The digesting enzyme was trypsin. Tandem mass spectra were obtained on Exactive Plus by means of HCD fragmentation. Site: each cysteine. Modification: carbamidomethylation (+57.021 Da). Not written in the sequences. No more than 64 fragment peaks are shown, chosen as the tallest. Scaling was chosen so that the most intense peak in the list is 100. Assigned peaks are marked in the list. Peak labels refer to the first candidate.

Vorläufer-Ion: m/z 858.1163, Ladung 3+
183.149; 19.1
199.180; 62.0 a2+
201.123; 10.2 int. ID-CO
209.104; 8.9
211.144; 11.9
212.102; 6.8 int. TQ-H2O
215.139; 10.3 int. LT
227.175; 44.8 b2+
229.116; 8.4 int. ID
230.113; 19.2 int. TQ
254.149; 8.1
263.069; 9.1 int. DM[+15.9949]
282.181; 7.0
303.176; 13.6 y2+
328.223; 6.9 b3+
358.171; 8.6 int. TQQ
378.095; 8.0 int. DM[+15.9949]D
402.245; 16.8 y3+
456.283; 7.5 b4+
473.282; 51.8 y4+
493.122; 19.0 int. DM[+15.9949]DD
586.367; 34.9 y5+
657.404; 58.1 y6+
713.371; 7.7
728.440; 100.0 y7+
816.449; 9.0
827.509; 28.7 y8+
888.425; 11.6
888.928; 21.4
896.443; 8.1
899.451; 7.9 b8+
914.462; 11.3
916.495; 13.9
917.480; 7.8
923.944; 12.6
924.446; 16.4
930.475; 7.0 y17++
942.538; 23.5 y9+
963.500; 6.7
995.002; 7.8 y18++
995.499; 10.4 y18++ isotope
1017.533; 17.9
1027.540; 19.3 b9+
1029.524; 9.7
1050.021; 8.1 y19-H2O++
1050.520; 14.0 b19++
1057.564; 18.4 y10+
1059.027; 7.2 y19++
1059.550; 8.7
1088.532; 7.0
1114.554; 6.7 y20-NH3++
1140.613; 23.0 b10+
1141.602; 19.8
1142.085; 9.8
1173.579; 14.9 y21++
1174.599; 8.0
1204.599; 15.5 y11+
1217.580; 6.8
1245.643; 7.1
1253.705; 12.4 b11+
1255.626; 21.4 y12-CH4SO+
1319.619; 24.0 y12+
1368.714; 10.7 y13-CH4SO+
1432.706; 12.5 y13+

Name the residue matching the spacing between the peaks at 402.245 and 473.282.
The spacing comes out at 71.037. That corresponds to alanine (A), residue mass 71.037.

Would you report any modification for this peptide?
Yes. Present: oxidation on M13.

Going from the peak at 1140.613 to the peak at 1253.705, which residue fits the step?
The residue mass of leucine or isoleucine (L/I) is 113.084, which matches the gap of 113.092.

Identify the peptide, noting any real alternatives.
ILTQQEADKLIDM[+15.9949]DDVAAIAVQR
Chance of being right: 99%

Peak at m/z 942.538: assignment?
Identity of m/z 942.538: y9+ - the last 9 residues (DVAAIAVQR), charge 1+.